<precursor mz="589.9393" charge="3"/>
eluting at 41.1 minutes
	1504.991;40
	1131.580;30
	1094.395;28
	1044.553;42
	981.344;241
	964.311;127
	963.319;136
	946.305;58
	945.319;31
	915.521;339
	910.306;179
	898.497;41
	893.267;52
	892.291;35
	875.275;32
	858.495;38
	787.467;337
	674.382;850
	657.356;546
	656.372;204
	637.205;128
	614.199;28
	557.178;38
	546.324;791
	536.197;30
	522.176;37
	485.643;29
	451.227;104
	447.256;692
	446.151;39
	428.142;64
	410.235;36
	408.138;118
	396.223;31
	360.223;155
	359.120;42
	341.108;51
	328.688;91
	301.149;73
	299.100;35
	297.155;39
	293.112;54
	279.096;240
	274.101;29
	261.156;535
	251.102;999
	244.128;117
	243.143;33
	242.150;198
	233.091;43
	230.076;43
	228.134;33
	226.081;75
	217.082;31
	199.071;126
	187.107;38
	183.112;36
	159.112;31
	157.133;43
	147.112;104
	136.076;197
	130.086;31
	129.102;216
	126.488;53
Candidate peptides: {"DYENDSEGAIQVSVNK": "very strong"}
Error: +0.1 ppm; Explained intensity: 91%; Cleavages seen: 14 of 15; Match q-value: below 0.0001; Protein's organism: Sordaria macrospora; Measured neutral mass: 1766.796 Da
Peaks accounted for: y1-H2O = 129.102; y1-NH3 = 130.086; imm Y = 136.076; y1 = 147.112; int(VS-CO) = 159.112; int(VS) = 187.107; int(SE-H2O) = 199.071; int(SE) = 217.082; int(QV) = 228.134; int(ND) = 230.076; int(IQ) = 242.150; y2-H2O = 243.143; y2-NH3 = 244.128; a2 = 251.102; y2 = 261.156; int(SEG) = 274.101; b2 = 279.096; int(YE) = 293.112; int(SVN) = 301.149; y6-H2O(2+) = 328.688; int(END-H2O) = 341.108; int(END) = 359.120; y3 = 360.223; b3 = 408.138; int(ENDS) = 446.151; y4 = 447.256; b4 = 522.176; y5 = 546.324; b5 = 637.205; y6-H2O = 656.372; y6-NH3 = 657.356; y6 = 674.382; y7 = 787.467; y8 = 858.495; b8-H2O = 892.291; b8-NH3 = 893.267; y9-NH3 = 898.497; b8 = 910.306; y9 = 915.521; b9-H2O = 963.319; b9-NH3 = 964.311; b9 = 981.344; y10 = 1044.553; y11 = 1131.580

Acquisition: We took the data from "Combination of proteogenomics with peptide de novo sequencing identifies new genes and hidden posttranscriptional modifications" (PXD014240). Biological source: Sordaria macrospora. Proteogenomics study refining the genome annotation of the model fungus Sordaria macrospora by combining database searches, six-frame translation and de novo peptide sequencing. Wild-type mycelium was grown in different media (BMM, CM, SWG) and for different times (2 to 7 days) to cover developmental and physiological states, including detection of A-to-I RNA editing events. Conditions of this sample: strain: R19027 (wild type); genotype: wild type; genome: PRJNA391581; material: mycelium; time: 7 days; medium: BMM liquid medium; method: trypsin digestion, pH 8. Digestion enzyme: trypsin.